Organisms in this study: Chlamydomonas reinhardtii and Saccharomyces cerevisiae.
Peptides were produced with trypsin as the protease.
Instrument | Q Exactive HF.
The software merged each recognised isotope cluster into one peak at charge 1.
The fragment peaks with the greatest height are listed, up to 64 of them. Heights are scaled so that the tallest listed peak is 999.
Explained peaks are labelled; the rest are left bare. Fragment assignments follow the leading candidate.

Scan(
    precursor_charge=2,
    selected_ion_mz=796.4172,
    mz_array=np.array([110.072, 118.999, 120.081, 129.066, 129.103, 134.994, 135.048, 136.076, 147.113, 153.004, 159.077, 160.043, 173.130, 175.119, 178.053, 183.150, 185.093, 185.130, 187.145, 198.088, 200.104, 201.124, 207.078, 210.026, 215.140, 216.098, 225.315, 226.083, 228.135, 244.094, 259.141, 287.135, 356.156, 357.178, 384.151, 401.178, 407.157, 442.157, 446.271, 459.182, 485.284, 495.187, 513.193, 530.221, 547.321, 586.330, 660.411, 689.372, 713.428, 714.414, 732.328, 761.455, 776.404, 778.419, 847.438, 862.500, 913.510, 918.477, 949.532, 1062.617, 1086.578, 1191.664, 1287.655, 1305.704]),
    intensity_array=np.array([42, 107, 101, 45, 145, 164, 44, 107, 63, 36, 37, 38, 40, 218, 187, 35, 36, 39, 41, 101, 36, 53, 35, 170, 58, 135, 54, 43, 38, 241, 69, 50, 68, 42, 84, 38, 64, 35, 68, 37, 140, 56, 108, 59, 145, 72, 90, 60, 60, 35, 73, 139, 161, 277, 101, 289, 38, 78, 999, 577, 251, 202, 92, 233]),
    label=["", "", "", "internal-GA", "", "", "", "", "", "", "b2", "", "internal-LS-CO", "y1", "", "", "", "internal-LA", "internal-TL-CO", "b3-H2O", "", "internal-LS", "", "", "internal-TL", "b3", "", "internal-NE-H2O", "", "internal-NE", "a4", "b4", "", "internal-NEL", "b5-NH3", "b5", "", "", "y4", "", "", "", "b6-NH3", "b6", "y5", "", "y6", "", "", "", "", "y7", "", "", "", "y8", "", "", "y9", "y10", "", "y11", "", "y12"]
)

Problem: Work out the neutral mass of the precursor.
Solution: 1590.820 Da [(m/z − 1.00728) × 2].

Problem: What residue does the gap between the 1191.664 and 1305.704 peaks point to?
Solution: The gap equals 114.040 and corresponds to asparagine (N), which has a residue mass of 114.043.

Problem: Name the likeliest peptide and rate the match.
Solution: ASGANELSTTLTSLAR
Match confidence: 99%

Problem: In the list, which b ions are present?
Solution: b2, b3, b4, b5 and b6.

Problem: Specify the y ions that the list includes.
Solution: y1, y4, y5, y6, y7, y8, y9, y10, y11 and y12.

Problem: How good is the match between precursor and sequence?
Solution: Theory gives m/z 796.4179; the error is then -0.9 ppm.